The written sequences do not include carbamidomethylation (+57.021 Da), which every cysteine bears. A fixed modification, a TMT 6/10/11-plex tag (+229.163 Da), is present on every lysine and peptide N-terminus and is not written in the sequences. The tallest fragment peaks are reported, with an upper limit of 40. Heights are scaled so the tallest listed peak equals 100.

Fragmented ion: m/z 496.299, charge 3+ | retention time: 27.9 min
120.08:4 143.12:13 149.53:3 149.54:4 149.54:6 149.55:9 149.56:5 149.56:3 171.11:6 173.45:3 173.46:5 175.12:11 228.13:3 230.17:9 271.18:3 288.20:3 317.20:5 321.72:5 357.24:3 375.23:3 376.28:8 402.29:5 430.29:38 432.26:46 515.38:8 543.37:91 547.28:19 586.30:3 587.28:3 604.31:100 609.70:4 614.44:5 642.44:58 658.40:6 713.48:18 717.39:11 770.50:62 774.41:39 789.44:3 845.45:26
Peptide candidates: {"SLIVAGLGDGSIR": 0.99}
Molecular formula: C62[13C]4H116N17[15N]O20
Explained intensity: 89%
Backbone bonds with an ion: 12 of 12
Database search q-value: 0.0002
Protein match: Regulatory-associated protein of mTOR (RPTOR, Q8N122)
Residues: 1179-1191
Taxon: Homo sapiens
Peak identities: 143.12 -> internal VA-CO, 171.11 -> internal VA, 175.12 -> y1, 228.13 -> internal VAG, 230.17 -> tag ion, 271.18 -> y2-NH3, 288.20 -> y2, 317.20 -> b1, 375.23 -> y3, 402.29 -> a2, 430.29 -> b2, 432.26 -> y4, 515.38 -> a3, 543.37 -> b3, 547.28 -> y5, 586.30 -> y6-H2O, 587.28 -> y6-NH3, 604.31 -> y6, 614.44 -> a4, 642.44 -> b4, 713.48 -> b5, 717.39 -> y7, 770.50 -> b6, 774.41 -> y8, 845.45 -> y9

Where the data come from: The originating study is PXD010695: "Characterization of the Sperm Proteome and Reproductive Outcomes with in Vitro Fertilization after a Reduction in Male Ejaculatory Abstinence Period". Material from Homo sapiens was analysed. The study asks why semen from a short ejaculatory abstinence gives better sperm quality and IVF outcomes. Normal men gave a semen sample after 3–7 days of abstinence and a second one after 1–3 hours, and sperm proteomes and protein lysine modifications were compared between the two abstinence periods. The sample: material: sperm from semen; clinical group: normal. Digestion enzyme: trypsin. Fragment spectra were generated by HCD and measured on Orbitrap Fusion.